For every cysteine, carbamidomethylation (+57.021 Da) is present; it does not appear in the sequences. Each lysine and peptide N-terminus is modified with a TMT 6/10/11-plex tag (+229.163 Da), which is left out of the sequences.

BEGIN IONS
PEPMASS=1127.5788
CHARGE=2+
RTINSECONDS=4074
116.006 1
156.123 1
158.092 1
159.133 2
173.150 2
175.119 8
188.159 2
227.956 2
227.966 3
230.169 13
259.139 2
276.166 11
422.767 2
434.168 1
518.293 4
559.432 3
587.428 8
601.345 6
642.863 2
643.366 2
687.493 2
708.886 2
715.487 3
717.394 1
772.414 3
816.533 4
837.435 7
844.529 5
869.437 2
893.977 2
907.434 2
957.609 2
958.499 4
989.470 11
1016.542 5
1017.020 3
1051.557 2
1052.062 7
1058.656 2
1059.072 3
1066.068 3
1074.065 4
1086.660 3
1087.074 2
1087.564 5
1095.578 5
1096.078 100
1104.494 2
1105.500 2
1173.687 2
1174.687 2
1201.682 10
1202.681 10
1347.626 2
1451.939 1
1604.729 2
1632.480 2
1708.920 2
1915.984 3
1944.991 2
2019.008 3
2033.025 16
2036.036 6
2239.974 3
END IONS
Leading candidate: KQELEDM[Oxidation]MQELETR (prob. 0.50) / KQELEDMM[Oxidation]QELETR (prob. 0.45)
The doubt is over which residue is modified.
Neutral mass: 2253.143 Da
Explained peaks, taking the likeliest candidate: y1 = 175.119, y2 = 276.166, y4 = 518.293, b1 = 587.428, b2 = 715.487, b3 = 844.529, b4 = 957.609, b5 = 1086.660, b6 = 1201.682, y1-NH3 = 158.092, y2-NH3 = 259.139, y8-CH4SO = 989.470, y9-CH4SO = 1104.494, a1 = 559.432, a2 = 687.493, a3 = 816.533, a5 = 1058.656, a6 = 1173.687, parent-CH4SO^2 = 1095.578, intact tag = 230.169, y9-CH4SO isotope = 1105.500, a6 isotope = 1174.687, b6 isotope = 1202.681

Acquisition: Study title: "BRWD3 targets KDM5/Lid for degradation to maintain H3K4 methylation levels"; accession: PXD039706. Source organism: Drosophila melanogaster. Sample conditions: material: embryos; time: 18-24 h after egg laying; extract: anti-HA immunoprecipitation; mixed conditions: BRWD3-HA IP and Oregon-R control IP, 3 replicates each. Digestion protease: trypsin. Measured on Orbitrap Fusion (HCD).